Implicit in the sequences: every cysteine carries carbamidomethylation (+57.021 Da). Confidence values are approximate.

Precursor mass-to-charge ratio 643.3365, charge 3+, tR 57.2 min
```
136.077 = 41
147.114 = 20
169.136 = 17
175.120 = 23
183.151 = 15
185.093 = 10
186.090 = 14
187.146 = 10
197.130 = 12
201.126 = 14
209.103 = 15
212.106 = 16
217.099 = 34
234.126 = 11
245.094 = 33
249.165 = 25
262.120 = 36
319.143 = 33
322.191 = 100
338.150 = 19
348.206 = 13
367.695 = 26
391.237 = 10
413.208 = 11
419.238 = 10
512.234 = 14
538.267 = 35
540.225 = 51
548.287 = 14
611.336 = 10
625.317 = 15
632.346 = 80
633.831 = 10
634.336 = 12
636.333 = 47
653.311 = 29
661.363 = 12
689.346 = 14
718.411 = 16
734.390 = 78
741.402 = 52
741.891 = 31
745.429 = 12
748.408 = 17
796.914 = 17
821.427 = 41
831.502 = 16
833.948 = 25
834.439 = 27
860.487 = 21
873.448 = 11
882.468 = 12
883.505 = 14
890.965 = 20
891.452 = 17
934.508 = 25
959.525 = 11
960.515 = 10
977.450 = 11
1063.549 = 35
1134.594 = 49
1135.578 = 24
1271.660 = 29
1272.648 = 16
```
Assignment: FNGQPIHAELSPVTDFR, probability 99%
PTMs: none
Formula: C87H130N24O26
Calculated monoisotopic mass: 1926.9588 Da
Mass error: +15.0 ppm
Intensity explained: 55%
Bonds covered: 13 of 16
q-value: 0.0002
Observed mass: 1926.988 Da
Assigned peaks:
```
136.077 = 41 [?]
147.114 = 20 [?]
169.136 = 17 [internal PV-CO]
175.120 = 23 [y1]
183.151 = 15 [?]
185.093 = 10 [internal SP]
186.090 = 14 [internal GQ]
187.146 = 10 [?]
197.130 = 12 [internal PV]
201.126 = 14 [internal LS]
209.103 = 15 [?]
212.106 = 16 [?]
217.099 = 34 [?]
234.126 = 11 [a2]
245.094 = 33 [b2-NH3]
249.165 = 25 [?]
262.120 = 36 [b2]
319.143 = 33 [b3]
322.191 = 100 [y2]
338.150 = 19 [internal HAE]
348.206 = 13 [internal PIH]
367.695 = 26 [y6(2+)]
391.237 = 10 [?]
413.208 = 11 [internal PVTD]
419.238 = 10 [?]
512.234 = 14 [?]
538.267 = 35 [y4]
540.225 = 51 [?]
548.287 = 14 [internal PIHAE]
611.336 = 10 [?]
625.317 = 15 [?]
632.346 = 80 [?]
633.831 = 10 [?]
634.336 = 12 [?]
636.333 = 47 [y11(2+)]
653.311 = 29 [?]
661.363 = 12 [?]
689.346 = 14 [?]
718.411 = 16 [?]
734.390 = 78 [y6]
741.402 = 52 [y13(2+)]
741.891 = 31 [?]
745.429 = 12 [?]
748.408 = 17 [?]
796.914 = 17 [y14-NH3(2+)]
821.427 = 41 [y7]
831.502 = 16 [?]
833.948 = 25 [y15(2+)]
834.439 = 27 [?]
860.487 = 21 [?]
873.448 = 11 [?]
882.468 = 12 [?]
883.505 = 14 [?]
890.965 = 20 [y16(2+)]
891.452 = 17 [?]
934.508 = 25 [y8]
959.525 = 11 [?]
960.515 = 10 [?]
977.450 = 11 [b9-NH3]
1063.549 = 35 [y9]
1134.594 = 49 [y10]
1135.578 = 24 [?]
1271.660 = 29 [y11]
1272.648 = 16 [?]
```

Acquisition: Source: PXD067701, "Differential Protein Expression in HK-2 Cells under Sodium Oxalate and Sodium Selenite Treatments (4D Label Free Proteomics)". In terms of species, the sample is from Homo sapiens. Sample details: strain: HK-2; material: cells. Peptides were generated by digestion with trypsin. Recorded with HCD fragmentation (instrument: Q Exactive).